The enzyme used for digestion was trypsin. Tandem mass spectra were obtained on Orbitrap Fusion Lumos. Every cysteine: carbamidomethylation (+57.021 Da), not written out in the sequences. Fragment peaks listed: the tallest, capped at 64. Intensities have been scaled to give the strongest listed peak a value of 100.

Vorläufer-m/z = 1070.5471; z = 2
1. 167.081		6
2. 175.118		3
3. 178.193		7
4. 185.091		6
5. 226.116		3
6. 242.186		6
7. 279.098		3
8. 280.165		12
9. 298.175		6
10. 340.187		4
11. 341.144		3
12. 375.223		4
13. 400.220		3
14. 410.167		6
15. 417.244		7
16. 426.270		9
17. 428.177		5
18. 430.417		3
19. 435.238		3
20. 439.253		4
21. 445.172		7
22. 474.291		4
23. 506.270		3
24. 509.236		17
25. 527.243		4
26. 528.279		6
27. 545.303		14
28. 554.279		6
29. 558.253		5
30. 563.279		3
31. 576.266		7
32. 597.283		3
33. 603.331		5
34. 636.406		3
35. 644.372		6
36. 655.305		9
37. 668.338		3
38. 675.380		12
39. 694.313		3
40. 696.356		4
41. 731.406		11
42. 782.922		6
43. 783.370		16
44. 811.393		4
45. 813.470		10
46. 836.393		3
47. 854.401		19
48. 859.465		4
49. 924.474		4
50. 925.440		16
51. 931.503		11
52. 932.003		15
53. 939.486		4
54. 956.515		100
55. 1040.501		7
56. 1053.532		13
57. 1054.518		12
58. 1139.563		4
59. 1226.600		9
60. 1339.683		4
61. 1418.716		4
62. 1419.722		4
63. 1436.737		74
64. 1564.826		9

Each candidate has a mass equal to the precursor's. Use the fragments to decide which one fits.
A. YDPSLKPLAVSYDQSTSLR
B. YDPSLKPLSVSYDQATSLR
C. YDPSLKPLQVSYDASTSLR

YDPSLKPLSVSYDQATSLR, choice B. Counting the matched b and y ions gives 9 for A, 12 for B and 10 for C.

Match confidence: 0.99
Identified fragments: y1+ = 175.12 | b2+ = 279.10 | int. PSL-H2O = 280.17 | int. PSL = 298.18 | int. PSLK = 426.27 | b4-H2O+ = 445.17 | b5-H2O+ = 558.25 | b5+ = 576.27 | int. PSLKPL = 636.41 | y6+ = 675.38 | y14++ = 782.92 | y17++ = 931.50 | y17++ isotope = 932.00 | y9+ = 1040.50 | y10+ = 1139.56 | y11+ = 1226.60 | y12+ = 1339.68 | y13-H2O+ = 1418.72 | y13-NH3+ = 1419.72 | y13+ = 1436.74 | y14+ = 1564.83